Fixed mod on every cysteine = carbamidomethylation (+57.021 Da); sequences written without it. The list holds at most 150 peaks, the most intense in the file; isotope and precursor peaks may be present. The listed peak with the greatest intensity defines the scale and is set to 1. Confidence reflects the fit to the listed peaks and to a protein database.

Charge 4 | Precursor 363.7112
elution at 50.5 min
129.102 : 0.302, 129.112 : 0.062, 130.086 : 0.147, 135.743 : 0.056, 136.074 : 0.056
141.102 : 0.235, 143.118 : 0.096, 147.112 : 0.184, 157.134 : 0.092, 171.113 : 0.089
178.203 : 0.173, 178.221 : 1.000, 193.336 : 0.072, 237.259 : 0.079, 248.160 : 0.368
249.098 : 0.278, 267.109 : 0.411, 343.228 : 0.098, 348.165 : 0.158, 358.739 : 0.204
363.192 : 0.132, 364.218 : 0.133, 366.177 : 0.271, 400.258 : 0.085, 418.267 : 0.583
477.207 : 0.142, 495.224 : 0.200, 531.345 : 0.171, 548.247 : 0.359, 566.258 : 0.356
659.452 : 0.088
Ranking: {"EHVEAIK(+114.04)IGLTK": "99%"}
PTMs: a diglycine remnant of ubiquitin on K7
Formula: C64H110N18O20
Precursor mass error: +0.9 ppm
Bond coverage: 8 of 11
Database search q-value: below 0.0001
From protein: Outer kinetochore KNL1 complex subunit ZWINT (ZWINT, O95229)
Location: 105-116
Organism: Homo sapiens
Fragment matches: 129.102 -> y1-H2O, 130.086 -> y1-NH3, 143.118 -> int(IG-CO), 147.112 -> y1, 171.113 -> int(IG), 248.160 -> y2, 249.098 -> b2-H2O, 267.109 -> b2, 348.165 -> b3-H2O, 366.177 -> b3, 400.258 -> y4-H2O, 418.267 -> y4, 477.207 -> b4-H2O, 495.224 -> b4, 531.345 -> y5, 548.247 -> b5-H2O, 566.258 -> b5

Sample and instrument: The specimen is from Homo sapiens. Conditions of this sample: strain: HEK293T; material: cells; genotype: mysterin RING finger mutant (H4014N) overexpression; extract: K-ε-GG ubiquitin remnant peptide enrichment. Digestion: trypsin. Spectra from Orbitrap Fusion Lumos, fragmentation method HCD.